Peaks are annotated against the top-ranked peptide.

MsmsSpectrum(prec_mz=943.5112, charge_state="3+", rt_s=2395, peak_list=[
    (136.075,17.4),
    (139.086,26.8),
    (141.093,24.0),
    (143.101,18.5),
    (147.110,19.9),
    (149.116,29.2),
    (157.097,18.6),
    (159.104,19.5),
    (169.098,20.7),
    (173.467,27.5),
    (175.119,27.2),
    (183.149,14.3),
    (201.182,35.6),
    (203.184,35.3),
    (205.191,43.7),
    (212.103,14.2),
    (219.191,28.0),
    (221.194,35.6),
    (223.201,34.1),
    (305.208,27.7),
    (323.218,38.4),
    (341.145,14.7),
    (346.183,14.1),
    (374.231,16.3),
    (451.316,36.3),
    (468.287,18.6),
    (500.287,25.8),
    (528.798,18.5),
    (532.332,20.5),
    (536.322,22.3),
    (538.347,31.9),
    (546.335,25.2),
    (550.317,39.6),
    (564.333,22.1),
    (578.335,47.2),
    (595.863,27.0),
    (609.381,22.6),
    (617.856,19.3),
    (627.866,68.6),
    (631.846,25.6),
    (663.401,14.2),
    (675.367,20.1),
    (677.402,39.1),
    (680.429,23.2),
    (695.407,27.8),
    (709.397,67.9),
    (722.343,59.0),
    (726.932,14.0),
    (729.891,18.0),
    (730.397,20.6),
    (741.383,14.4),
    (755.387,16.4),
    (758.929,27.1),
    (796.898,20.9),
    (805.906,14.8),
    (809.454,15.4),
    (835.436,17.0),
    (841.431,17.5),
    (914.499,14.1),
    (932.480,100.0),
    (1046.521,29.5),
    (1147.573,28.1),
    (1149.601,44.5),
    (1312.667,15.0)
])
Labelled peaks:
m/z 451.316: y1
m/z 538.347: y2
m/z 609.381: y3
m/z 680.429: y4
m/z 809.454: y5
m/z 1149.601: y8
m/z 1312.667: y9
m/z 500.287: b3²⁺
m/z 528.798: b4²⁺
m/z 578.335: b5²⁺
m/z 627.866: b6²⁺
m/z 709.397: b7²⁺
m/z 758.929: b8²⁺
m/z 663.401: y4-NH3
m/z 341.145: internal PNE
m/z 136.075: immonium Y
m/z 305.208: whole tag
Sequence: (itraq8)-M(ox)K(itraq8)DGVVYVYPNEEAASK(itraq8) (0.99)
Elemental formula: C105[13C]21H202N29[15N]3O38S; Monoisotopic mass: 2827.5194 Da; Bonds covered: 12 of 16; Measured neutral mass: 2827.512 Da; Order not fixed by the main ion series: M1-D3, P10-E12

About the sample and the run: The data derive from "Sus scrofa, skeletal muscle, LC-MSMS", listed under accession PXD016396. Taxonomy: Sus scrofa domesticus. Muscle lysed in SDS/urea buffer with PMSF, reduced with TCEP, alkylated with iodoacetamide, trypsin digested, iTRAQ 8-plex labelled, pooled and fractionated; nano-LC-MS/MS on an Orbitrap instrument. The sample: run type: fraction series; strain: Duroc x Landrace x Large White crossbred; material: longissimus dorsi skeletal muscle; multiplexed diets: control (1.31% lysine), lysine deficiency (0.83% lysine), lysine rescue, pooled reference; fraction: 10. Protease for the digest: trypsin. For these measurements the instrument was Orbitrap Fusion and fragmentation was done by HCD.